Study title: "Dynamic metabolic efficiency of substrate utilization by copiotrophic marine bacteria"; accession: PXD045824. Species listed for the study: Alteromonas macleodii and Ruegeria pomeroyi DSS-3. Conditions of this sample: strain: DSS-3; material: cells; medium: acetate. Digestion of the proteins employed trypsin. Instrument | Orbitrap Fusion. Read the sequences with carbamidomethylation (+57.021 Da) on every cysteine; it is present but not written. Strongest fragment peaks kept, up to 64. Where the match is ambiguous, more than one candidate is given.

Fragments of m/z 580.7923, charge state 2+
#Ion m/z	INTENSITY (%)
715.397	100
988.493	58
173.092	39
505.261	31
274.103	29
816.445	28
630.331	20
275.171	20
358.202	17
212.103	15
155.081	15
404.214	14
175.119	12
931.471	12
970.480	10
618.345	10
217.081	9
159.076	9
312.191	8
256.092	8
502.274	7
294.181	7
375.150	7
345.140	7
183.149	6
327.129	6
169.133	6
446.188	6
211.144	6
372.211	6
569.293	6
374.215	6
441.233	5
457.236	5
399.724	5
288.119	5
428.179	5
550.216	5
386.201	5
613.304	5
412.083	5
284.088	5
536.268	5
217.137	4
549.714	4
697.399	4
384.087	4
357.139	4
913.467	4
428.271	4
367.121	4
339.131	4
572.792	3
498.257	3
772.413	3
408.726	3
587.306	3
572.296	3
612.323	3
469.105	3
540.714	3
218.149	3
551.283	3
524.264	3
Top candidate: ATGDTPLTEGAK
Estimated confidence: secure, 99%
Modified residues: none | Molecular formula: C48H81N13O20 | Monoisotopic mass: 1159.5721 Da | Error: -1.8 ppm | Explained intensity: 80% | Bond coverage: 9 of 11 | Protein: DNA topoisomerase 1 (topA, Q5LNX4) | Taxon: Ruegeria pomeroyi | Stretches of unproven order: A1-T2, A11-K12
Peak annotations:
b2-H2O 155.081
int. TG 159.076
b2 173.092
int. PL-CO 183.149
int. PL 211.144
b3-H2O 212.103
int. DT 217.081
y2 218.149
int. TGD-H2O 256.092
int. TGD 274.103
y3 275.171
int. TEG 288.119
int. TPL-H2O 294.181
int. TPL 312.191
b4-H2O 327.129
b4 345.140
y7^2+ 358.202
int. TGDT 375.150
y4-H2O 386.201
y8-H2O^2+ 399.724
y4 404.214
y8^2+ 408.726
b5-H2O 428.179
int. PLTE 441.233
b5 446.188
y9-H2O^2+ 457.236
int. PLTEG 498.257
y5 505.261
y11-H2O^2+ 536.268
int. PLTEGA 569.293
y6 618.345
y7 715.397
y8 816.445
y9-H2O 913.467
y9 931.471
y10-H2O 970.480
y10 988.493